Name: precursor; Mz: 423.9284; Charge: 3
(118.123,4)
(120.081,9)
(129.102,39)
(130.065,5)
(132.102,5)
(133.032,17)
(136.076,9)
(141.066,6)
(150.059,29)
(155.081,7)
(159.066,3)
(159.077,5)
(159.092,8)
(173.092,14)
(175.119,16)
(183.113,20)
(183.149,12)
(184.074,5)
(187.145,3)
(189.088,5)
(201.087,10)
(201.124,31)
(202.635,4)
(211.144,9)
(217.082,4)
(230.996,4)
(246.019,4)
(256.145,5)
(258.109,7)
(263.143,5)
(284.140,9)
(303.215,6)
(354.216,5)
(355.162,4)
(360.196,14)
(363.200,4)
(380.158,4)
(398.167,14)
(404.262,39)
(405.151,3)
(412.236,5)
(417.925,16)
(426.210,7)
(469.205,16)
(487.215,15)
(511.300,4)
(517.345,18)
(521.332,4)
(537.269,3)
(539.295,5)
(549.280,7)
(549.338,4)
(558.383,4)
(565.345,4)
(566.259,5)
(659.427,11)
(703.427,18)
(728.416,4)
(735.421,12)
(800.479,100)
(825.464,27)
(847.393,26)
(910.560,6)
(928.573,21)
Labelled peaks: 175.12: y1 +R; 303.22: y2 +K; 404.26: y3 +T; 202.64: y3(2+); 517.35: y4 +I; 703.43: y5 +W; 800.48: y6 +P; 928.57: y7 +K; 521.33: y8(2+) +I; 910.56: y7-H2O; 549.34: b5-H2O; 735.42: b6-H2O; 201.12: a2; 417.93: precursor-H2O(3+); 256.15: internal PW-CO; 284.14: internal PW; 412.24: internal KPW; 159.09: W immonium
Top candidate: EVIKPWITKR
Confidence in the match: secure, 99%
PTMs: none
Elemental formula: C60H100N16O14
Calculated mass: 1268.7605 Da
Precursor error: +2.3 ppm
Share of listed intensity explained: 43%
Bonds covered: 8 of 9
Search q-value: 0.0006
Source protein: Serine/arginine repetitive matrix protein 1 (SRRM1, Q8IYB3)
Organism: Homo sapiens

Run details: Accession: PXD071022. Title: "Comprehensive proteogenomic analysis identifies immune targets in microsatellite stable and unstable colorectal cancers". Biological source: Homo sapiens. Conditions of this sample: material: primary tumor tissue (colon); clinical group: colorectal adenocarcinoma; extract: HLA class I peptides (W6/32 immunoprecipitation). Protease: none. Tandem mass spectra were obtained on Orbitrap Ascend.